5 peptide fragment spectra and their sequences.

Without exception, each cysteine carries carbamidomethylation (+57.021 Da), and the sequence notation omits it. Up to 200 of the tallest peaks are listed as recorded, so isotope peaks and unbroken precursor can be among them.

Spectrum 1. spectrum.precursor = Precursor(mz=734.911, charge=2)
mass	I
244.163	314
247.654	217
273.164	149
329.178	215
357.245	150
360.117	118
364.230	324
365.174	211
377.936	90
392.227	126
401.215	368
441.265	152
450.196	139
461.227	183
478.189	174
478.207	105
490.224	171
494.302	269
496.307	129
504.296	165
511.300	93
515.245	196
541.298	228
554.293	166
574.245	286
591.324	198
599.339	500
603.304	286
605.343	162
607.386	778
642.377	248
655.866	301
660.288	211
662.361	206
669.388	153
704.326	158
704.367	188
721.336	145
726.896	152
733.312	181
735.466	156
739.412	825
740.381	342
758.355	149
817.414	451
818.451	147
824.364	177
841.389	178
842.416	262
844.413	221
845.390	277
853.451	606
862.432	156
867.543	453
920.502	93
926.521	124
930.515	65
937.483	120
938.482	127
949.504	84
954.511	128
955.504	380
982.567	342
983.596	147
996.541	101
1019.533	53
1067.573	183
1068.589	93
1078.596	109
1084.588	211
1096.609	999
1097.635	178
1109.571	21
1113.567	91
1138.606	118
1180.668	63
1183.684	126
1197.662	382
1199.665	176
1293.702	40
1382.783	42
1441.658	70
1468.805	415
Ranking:
* SAITNDFLLHLPK - 99%
PTMs: none; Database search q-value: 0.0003; Precursor neutral mass: 1467.807 Da
Fragment ions:
244.163 → y2
357.245 → y3
494.302 → y4
607.386 → y5
867.543 → y7
982.567 → y8
1096.609 → y9
1197.662 → y10
599.339 → y10++
655.866 → y11++
862.432 → b8
1078.596 → y9-H2O
1293.702 → y11-NH3
844.413 → b8-H2O
845.390 → b8-NH3
1468.805 → p
329.178 → ITN internal
364.230 → LLH internal
478.189 → TNDF internal
490.224 → NDFL internal
511.300 → FLLH internal

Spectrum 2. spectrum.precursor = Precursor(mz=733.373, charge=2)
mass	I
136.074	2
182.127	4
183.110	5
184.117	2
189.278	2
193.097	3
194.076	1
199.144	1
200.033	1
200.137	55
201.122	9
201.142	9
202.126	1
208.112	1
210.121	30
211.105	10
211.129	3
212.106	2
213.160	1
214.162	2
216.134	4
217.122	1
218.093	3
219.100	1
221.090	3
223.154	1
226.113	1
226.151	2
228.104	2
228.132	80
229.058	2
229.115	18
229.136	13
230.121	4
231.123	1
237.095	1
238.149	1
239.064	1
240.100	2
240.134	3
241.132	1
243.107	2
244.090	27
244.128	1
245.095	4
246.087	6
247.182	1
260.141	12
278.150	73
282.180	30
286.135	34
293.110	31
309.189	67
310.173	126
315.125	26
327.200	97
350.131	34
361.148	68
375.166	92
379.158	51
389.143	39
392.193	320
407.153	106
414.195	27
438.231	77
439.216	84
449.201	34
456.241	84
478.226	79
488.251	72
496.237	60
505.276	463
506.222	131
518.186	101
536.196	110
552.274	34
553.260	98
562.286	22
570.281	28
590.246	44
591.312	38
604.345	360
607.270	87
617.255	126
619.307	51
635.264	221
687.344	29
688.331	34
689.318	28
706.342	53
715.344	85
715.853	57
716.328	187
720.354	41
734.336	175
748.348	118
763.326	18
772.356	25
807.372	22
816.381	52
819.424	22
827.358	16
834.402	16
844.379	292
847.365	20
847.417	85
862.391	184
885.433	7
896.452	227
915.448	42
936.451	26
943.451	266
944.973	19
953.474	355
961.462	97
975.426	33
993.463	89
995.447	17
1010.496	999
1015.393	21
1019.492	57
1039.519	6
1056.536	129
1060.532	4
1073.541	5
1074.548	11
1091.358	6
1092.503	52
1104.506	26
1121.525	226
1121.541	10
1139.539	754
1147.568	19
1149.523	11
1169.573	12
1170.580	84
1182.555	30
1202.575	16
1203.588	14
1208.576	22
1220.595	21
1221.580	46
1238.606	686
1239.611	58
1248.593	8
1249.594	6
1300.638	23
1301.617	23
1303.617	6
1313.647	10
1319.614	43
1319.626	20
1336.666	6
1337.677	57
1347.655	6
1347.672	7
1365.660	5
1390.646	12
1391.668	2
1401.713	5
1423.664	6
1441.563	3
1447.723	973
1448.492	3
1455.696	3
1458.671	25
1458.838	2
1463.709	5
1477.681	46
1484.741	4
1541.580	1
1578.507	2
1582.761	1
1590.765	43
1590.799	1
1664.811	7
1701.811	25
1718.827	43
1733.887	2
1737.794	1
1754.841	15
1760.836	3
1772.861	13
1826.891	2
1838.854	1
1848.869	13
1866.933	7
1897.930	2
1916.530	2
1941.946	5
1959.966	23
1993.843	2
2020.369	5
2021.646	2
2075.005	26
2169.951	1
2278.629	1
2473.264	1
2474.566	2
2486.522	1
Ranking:
* QVVEGGYEVLNMK - 99%
PTMs: none; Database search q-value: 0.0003; Precursor neutral mass: 1464.731 Da
Fragment ions:
278.150 → y2
392.193 → y3
505.276 → y4
604.345 → y5
896.452 → y7
953.474 → y8
1010.496 → y9
1139.539 → y10
1238.606 → y11
1337.677 → y12
228.132 → b2
327.200 → b3
456.241 → b4
570.281 → b6
862.391 → b8
961.462 → b9
1074.548 → b10
1319.626 → b12
260.141 → y2-H2O
375.166 → y3-NH3
488.251 → y4-NH3
936.451 → y8-NH3
993.463 → y9-NH3
1121.525 → y10-H2O
1220.595 → y11-H2O
1221.580 → y11-NH3
210.121 → b2-H2O
211.105 → b2-NH3
309.189 → b3-H2O
310.173 → b3-NH3
438.231 → b4-H2O
439.216 → b4-NH3
496.237 → b5-NH3
552.274 → b6-H2O
553.260 → b6-NH3
715.344 → b7-H2O
716.328 → b7-NH3
844.379 → b8-H2O
943.451 → b9-H2O
1056.536 → b10-H2O
1170.580 → b11-H2O
1301.617 → b12-H2O
200.137 → a2
834.402 → a8
193.097 → GY-CO internal
199.144 → VV internal
201.122 → VE-CO internal
213.160 → VL internal
221.090 → GY internal
229.115 → VE internal
244.090 → EGG internal
293.110 → YE internal
350.131 → GYE internal
407.153 → EGGY internal
449.201 → GYEV internal
136.074 → immonium Y
201.142 → a2 isotope
202.126 → VE-CO internal isotope
229.136 → b2 isotope
230.121 → VE internal isotope
231.123 → VE internal 2nd isotope
245.095 → EGG internal isotope
1239.611 → y11 isotope

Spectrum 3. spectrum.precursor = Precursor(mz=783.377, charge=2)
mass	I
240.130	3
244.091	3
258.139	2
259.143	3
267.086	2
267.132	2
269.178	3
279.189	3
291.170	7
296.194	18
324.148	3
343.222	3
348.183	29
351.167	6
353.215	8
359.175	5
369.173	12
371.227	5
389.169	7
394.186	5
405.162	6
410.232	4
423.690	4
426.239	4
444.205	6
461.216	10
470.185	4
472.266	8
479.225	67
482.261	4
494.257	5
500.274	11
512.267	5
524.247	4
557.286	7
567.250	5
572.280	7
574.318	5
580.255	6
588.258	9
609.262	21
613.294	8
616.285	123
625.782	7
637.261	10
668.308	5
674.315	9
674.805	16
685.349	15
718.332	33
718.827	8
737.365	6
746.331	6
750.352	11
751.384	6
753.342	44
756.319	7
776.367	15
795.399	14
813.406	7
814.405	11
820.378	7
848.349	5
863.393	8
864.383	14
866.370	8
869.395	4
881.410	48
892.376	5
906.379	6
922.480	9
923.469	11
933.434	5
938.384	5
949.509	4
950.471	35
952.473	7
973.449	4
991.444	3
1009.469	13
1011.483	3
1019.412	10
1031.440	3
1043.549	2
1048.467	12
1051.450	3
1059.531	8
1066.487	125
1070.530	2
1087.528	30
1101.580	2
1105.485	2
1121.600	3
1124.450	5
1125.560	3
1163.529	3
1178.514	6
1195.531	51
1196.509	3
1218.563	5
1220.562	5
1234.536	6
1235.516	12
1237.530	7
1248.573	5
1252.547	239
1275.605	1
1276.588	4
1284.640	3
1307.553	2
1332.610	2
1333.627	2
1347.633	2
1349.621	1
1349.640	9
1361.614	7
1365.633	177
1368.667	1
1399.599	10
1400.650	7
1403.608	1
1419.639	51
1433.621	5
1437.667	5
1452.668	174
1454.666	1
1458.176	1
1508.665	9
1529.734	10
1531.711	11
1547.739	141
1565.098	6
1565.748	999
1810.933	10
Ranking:
* LSIGEGQQHHMGGSK - 99%
PTMs: none; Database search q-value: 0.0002; Precursor neutral mass: 1564.739 Da
Fragment ions:
291.170 → y3
348.183 → y4
479.225 → y5
616.285 → y6
753.342 → y7
881.410 → y8
1009.469 → y9
1066.487 → y10
1195.531 → y11
1252.547 → y12
1365.633 → y13
1452.668 → y14
371.227 → b4
500.274 → b5
557.286 → b6
685.349 → b7
813.406 → b8
950.471 → b9
1087.528 → b10
1218.563 → b11
1275.605 → b12
1332.610 → b13
1419.639 → b14
461.216 → y5-H2O
863.393 → y8-H2O
864.383 → y8-NH3
991.444 → y9-H2O
1048.467 → y10-H2O
1178.514 → y11-NH3
1234.536 → y12-H2O
1235.516 → y12-NH3
1347.633 → y13-H2O
674.315 → y13-H2O++
674.805 → y13-NH3++
718.332 → y14-NH3++
296.194 → b3-H2O
353.215 → b4-H2O
482.261 → b5-H2O
795.399 → b8-H2O
933.434 → b9-NH3
922.480 → a9
1059.531 → a10
1565.748 → p
244.091 → GEG internal
394.186 → QQH internal

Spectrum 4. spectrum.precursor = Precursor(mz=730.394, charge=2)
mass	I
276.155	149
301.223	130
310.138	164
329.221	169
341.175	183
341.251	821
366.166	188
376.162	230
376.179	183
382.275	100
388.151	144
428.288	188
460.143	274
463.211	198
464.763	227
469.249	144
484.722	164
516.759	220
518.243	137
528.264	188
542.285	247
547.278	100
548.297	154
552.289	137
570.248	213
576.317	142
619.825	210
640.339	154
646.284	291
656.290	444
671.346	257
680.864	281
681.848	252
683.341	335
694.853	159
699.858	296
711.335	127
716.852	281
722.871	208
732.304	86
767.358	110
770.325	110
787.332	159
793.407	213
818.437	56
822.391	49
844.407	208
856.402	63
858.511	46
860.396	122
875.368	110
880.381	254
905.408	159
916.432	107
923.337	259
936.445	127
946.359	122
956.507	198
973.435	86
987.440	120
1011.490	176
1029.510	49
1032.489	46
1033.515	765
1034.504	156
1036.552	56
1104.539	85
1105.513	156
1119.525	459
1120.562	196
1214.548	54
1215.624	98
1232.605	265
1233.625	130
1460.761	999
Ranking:
* VKLSPTEEAQMVK - 99%
PTMs: none; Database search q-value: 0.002; Precursor neutral mass: 1458.773 Da
Fragment ions:
576.317 → y5
1032.489 → y9
516.759 → y9++
1119.525 → y10
1232.605 → y11
680.864 → y12++
341.251 → b3
428.288 → b4
542.285 → b10++
469.249 → b9-H2O++

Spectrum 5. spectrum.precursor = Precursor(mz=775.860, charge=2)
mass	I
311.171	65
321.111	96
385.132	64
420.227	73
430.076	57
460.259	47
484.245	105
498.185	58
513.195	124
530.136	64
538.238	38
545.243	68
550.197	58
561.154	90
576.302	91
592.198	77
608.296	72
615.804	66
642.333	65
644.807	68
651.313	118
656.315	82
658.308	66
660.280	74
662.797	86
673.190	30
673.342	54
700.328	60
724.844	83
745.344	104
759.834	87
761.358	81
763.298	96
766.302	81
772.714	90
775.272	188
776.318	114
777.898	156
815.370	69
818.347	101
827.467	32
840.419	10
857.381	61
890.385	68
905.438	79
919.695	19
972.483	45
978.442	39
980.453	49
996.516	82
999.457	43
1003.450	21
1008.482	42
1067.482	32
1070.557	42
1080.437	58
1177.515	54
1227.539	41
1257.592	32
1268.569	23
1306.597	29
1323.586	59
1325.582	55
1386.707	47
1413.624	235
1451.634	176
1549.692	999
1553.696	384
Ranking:
* VQGAQSSDQTEICK - 90%
PTMs: only the fixed ones; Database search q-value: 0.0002; Precursor neutral mass: 1549.705 Da
Fragment ions:
420.227 → y3
980.453 → y8
1067.482 → y9
1323.586 → y12
1451.634 → y13
484.245 → b5
658.308 → b7
761.358 → y6-NH3
1177.515 → y10-H2O
1227.539 → b12-NH3

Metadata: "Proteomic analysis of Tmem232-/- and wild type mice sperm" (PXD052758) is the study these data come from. The sample was taken from Mus musculus. The enzyme used for digestion was trypsin. Instrument: timsTOF Pro. Multiply charged fragments may be listed at their singly charged m/z, since the data were charge-deconvoluted.